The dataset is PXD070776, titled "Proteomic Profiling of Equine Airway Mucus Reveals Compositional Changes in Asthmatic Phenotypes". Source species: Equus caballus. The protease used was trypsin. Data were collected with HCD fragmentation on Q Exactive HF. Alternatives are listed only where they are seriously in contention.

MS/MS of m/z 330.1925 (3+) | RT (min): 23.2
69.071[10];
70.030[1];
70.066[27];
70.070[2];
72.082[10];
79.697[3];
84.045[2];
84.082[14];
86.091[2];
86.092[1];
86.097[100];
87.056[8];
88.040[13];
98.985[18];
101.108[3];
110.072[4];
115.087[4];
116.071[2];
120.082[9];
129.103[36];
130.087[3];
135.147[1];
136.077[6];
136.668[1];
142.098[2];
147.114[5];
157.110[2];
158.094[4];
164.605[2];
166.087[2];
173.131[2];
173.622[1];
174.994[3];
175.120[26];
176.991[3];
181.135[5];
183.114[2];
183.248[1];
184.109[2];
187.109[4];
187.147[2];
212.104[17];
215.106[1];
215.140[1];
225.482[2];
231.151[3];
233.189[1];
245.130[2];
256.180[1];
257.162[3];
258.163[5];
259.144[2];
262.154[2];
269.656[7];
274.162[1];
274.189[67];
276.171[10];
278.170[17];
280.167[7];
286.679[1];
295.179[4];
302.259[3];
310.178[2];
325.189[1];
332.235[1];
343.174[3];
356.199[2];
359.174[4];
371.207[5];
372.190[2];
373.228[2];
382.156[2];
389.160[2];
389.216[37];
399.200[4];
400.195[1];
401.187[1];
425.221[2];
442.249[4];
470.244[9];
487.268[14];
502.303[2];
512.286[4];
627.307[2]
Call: KFPNIDVR
P(correct): 99%
Runners-up: none
Modifications: none | Chemical formula: C45H73N13O12 | Precursor error: +5.6 ppm | Explained intensity: 66% | Cleavages seen: 6 of 7 | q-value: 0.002
Assigned peaks:
86.097,L/I immonium
274.189,y2+
389.216,y3+
70.066,P immonium
175.120,y1+
212.104,int PN
487.268,b4+
84.082,K-NH3 immonium
88.040,D immonium
276.171,b2+
72.082,V immonium
120.082,F immonium
470.244,b4-NH3+
87.056,N immonium
258.163,b2-H2O+
371.207,y3-H2O+
158.094,y1-NH3+
359.174,int FPN
257.162,y2-NH3+
101.108,a1+
259.144,b2-NH3+
356.199,b3-NH3+
245.130,int FP
373.228,b3+
157.110,y1-H2O+
372.190,y3-NH3+
184.109,int PN-CO
502.303,y4+
325.189,int PNI
256.180,y2-H2O+